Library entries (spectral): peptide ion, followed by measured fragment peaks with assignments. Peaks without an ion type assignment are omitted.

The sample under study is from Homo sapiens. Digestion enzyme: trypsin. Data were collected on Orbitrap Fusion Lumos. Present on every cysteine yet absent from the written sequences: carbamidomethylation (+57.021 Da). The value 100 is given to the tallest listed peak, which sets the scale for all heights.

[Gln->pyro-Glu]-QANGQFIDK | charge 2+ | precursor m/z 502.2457
120.0806	27	imm. F
129.1021	50	y_1-H2O
130.0856	19	y_1-NH3
147.1127	44	y_1
155.0803	23	a_2
183.0758	19	b_2
186.0871	8	internal-AN
244.1302	13	y_2-H2O
262.1396	100	y_2
297.1189	35	b_3
354.1387	37	b_4
371.1682	7	internal-ANGQ
375.2224	27	y_3
464.1902	10	b_5-H2O
465.1714	35	b_5-NH3
482.1977	17	b_5
522.2922	57	y_4
612.2449	17	b_6-NH3
629.2698	23	b_6
633.3244	10	y_5-NH3
650.3444	7	y_5
707.3699	46	y_6
Assignment confidence: 99%

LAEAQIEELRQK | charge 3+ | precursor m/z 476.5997
101.0712	14	imm. Q
102.0550	9	imm. E
129.1024	20	y_1-H2O
130.0863	10	y_1-NH3
147.1131	15	y_1
157.1337	70	a_2
173.0920	19	internal-AE-CO
183.0761	12	internal-AE-H2O
185.1283	43	b_2
200.1033	24	internal-AQ
201.0874	24	internal-AE
272.1239	10	internal-AEA
311.1351	24	internal-EAQ-H2O
314.1723	5	b_3
329.1466	17	internal-EAQ
400.1819	10	internal-AEAQ
431.2733	15	y_3
442.2295	7	internal-EAQI
458.2645	12	y_7++
513.2881	20	y_8-H2O++
513.7829	28	y_8-NH3++
522.2952	23	y_8++
544.3569	23	y_4
557.8141	46	y_9++
613.3305	37	y_10-H2O++
622.3361	79	y_10++
657.8541	100	y_11++
673.3992	35	y_5
784.4328	11	y_6-H2O
785.4197	10	y_6-NH3
802.4426	86	y_6
898.4935	6	y_7-NH3
915.5258	70	y_7
1026.5530	7	y_8-NH3
1043.5890	12	y_8
1114.6219	10	y_9
Assignment confidence: 99%